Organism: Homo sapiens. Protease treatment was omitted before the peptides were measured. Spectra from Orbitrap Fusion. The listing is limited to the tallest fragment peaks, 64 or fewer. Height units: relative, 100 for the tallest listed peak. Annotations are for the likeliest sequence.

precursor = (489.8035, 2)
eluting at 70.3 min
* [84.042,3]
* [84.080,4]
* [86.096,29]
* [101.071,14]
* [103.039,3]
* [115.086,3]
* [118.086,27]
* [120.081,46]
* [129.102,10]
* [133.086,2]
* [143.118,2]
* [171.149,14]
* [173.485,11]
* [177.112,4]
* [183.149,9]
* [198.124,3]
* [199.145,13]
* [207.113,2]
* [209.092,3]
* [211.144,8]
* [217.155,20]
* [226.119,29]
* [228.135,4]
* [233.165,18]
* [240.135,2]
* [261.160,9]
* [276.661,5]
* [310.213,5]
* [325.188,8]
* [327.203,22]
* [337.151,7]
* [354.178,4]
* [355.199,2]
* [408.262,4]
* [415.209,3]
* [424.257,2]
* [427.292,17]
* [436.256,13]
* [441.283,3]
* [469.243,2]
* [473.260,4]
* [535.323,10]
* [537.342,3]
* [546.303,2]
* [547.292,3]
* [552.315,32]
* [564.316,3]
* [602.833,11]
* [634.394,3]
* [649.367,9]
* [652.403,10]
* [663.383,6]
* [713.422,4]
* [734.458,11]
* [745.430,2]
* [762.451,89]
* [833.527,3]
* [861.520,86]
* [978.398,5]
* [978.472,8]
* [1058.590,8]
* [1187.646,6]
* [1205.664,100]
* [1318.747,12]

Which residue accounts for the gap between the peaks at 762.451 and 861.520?
gap=99.069; residue=valine (V); residue mass=99.068

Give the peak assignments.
{"immonium L/I": 86.096, "immonium Q": 101.071, "y1": 118.086, "a2": 171.149, "internal PL-CO": 183.149, "internal QP-CO": 198.124, "b2": 199.145, "internal PL": 211.144, "y2": 217.155, "internal QP": 226.119, "internal VQ": 228.135, "internal PLV": 310.213, "internal VQP": 325.188, "b3": 327.203, "internal QPQ": 354.178, "b4": 424.257, "y4": 427.292, "internal PQPL": 436.256, "internal PQPLV": 535.323, "b5": 552.315, "b6": 649.367, "y6": 652.403, "a7": 734.458, "b7-NH3": 745.430, "b7": 762.451, "a8": 833.527, "b8": 861.520}

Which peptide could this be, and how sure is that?
VVQPQPLVV, high

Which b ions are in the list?
b2, b3, b4, b5, b6, b7 and b8.